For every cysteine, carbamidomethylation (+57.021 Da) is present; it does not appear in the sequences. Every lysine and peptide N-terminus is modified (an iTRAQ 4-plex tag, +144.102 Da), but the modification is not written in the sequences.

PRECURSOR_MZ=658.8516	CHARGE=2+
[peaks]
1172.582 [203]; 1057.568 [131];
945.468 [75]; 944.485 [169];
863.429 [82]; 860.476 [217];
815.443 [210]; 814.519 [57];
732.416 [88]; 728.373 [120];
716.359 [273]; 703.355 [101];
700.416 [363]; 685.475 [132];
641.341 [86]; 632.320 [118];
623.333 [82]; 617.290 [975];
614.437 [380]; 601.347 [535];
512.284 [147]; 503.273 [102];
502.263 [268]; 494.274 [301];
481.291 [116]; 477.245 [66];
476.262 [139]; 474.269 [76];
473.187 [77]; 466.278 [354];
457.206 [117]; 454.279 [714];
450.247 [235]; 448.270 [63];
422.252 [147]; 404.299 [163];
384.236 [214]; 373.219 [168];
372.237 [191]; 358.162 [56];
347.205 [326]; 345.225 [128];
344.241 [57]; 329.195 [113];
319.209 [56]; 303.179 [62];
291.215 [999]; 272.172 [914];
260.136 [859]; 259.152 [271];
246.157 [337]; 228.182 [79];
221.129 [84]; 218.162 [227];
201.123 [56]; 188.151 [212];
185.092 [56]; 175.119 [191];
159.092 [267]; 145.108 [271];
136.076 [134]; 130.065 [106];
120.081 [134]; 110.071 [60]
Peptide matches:
1. DIEDVFYK 0.99
Mods: only the fixed ones | Chemical formula: C56[13C]6H93N11[15N]2O18 | Calculated mass: 1315.6904 Da | Matched intensity: 46% | Bonds covered: 7 of 7 | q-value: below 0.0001 | Protein's organism: Mus musculus | Measured neutral mass: 1315.689 Da | Order taken from the database: none
Matched peaks: [(120.081, "F immonium"), (136.076, "Y immonium"), (145.108, "tag ion"), (260.136, "b1"), (291.215, "y1"), (345.225, "a2"), (358.162, "int IED"), (373.219, "b2"), (454.279, "y2"), (474.269, "a3"), (502.263, "b3"), (601.347, "y3"), (617.290, "b4"), (700.416, "y4"), (716.359, "b5"), (815.443, "y5"), (863.429, "b6"), (944.485, "y6"), (1057.568, "y7")]

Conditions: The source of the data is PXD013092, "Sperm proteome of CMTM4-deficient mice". The sample under study is from Mus musculus. Proteins were digested with trypsin. The measurements were made on Q Exactive.